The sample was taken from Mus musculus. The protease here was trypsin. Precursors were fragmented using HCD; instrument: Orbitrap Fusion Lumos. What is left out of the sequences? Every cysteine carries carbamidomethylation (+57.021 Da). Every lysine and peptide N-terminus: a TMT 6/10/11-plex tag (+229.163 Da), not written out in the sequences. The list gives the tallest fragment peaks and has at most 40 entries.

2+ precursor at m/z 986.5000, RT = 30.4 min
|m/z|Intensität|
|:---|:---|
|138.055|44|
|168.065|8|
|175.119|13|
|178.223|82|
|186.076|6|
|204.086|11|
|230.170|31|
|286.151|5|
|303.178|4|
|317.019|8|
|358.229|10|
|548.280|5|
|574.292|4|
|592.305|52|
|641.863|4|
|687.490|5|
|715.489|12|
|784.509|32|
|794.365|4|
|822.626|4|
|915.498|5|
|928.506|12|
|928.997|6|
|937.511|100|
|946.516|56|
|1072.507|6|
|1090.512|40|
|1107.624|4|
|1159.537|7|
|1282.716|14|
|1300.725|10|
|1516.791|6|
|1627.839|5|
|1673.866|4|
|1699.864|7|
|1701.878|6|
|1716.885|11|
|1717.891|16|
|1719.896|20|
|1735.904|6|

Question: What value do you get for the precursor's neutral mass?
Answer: (m/z − 1.00728) × 2 = 1970.985 Da.

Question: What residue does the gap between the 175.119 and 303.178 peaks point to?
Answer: The gap amounts to 128.059; the matching residue is glutamine (Q) at residue mass 128.059.

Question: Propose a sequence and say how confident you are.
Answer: QKS(+79.97)PAQSDSTTQR - 99%

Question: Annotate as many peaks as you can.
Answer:
* 175.119 = y1
* 230.170 = tag ion
* 286.151 = y2-NH3
* 303.178 = y2
* 358.229 = b1
* 574.292 = y5-H2O
* 592.305 = y5
* 641.863 = b8-H3PO4++
* 687.490 = a2
* 715.489 = b2
* 784.509 = b3-H3PO4
* 794.365 = y7
* 937.511 = precursor-H3PO4++
* 1072.507 = y10-H2O
* 1090.512 = y10
* 1159.537 = y11-H3PO4
* 1282.716 = b8-H3PO4
* 1516.791 = y12-H3PO4

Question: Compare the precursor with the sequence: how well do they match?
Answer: +1.3 ppm, based on a calculated m/z of 986.4987.

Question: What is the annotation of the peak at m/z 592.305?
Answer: Ion: y5. m/z: 592.305. Corresponds to the last 5 residues (STTQR), charge 1+.

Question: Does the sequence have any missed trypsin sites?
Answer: Yes, 1: after K2.

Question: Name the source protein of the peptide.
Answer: AF4/FMR2 family member 4 (Aff4, Q9ESC8), residues 542 to 554.